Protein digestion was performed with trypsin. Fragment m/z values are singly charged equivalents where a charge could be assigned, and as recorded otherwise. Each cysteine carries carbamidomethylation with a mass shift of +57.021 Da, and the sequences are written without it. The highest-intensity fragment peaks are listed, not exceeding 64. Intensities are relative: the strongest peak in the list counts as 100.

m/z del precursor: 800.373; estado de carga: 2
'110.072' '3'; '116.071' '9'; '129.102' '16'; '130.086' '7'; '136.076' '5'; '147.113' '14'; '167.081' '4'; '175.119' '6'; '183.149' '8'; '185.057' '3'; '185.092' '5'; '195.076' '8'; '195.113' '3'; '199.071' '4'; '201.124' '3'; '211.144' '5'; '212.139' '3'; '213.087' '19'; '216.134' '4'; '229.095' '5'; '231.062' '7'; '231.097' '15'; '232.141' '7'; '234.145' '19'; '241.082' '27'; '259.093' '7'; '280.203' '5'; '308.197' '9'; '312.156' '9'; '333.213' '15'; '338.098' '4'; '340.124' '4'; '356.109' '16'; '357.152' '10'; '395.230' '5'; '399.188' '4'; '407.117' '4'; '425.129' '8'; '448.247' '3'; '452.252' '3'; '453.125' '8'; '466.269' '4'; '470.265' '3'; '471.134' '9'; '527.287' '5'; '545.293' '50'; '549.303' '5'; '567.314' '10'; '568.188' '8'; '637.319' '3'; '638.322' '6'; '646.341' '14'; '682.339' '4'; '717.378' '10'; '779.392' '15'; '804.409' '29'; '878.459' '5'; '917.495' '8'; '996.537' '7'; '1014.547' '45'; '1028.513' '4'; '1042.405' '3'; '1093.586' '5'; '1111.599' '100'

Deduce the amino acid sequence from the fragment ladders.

The 2+ precursor ion, m/z 800.373, has neutral mass 1598.731 Da.

y ions read from the C-terminal end; the starting point is water plus a proton (19.018):
y1 147.113: +128.095 = K
y2 234.145: +87.032 = S
y3 333.213: +99.068 = V
y5 545.293: +212.080 = maybe D + P; order not shown
y6 646.341: +101.048 = T
y7 717.378: +71.037 = A
y8 804.409: +87.031 = S
y9 917.495: +113.086 = L/I
y10 1014.547: +97.052 = P
y11 1111.599: +97.052 = P
Last y ion to MH+: 488.14 = a stretch that the mass alone does not identify

So far the sequence reads [488.14]PPLSAT[212.080]VSK, with masses in place of the unread parts. L is written for L/I.

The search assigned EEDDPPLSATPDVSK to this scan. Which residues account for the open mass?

488.14: EEDD, 488.139 by calculation
212.080: PD, 212.080 by calculation
The peptide's calculated mass is 1598.731 Da.

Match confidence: 99%
Assignments: 129.102: y1-H2O+; 130.086: y1-NH3+; 147.113: y1+; 183.149: internal PL-CO; 185.092: internal DP-CO; 195.113: internal PP; 201.124: internal LS; 211.144: internal PL; 213.087: internal DP; 216.134: y2-H2O+; 231.062: internal DD; 231.097: a2+; 234.145: y2+; 241.082: b2-H2O+; 259.093: b2+; 308.197: internal PPL; 312.156: internal PDV; 333.213: y3+; 356.109: b3-H2O+; 395.230: internal PPLS; 399.188: internal PDVS; 466.269: internal PPLSA; 471.134: b4-H2O+; 527.287: y5-H2O+; 545.293: y5+; 567.314: internal PPLSAT; 568.188: b5-H2O+; 646.341: y6+; 717.378: y7+; 804.409: y8+; 917.495: y9+; 996.537: y10-H2O+; 1014.547: y10+; 1093.586: y11-H2O+; 1111.599: y11+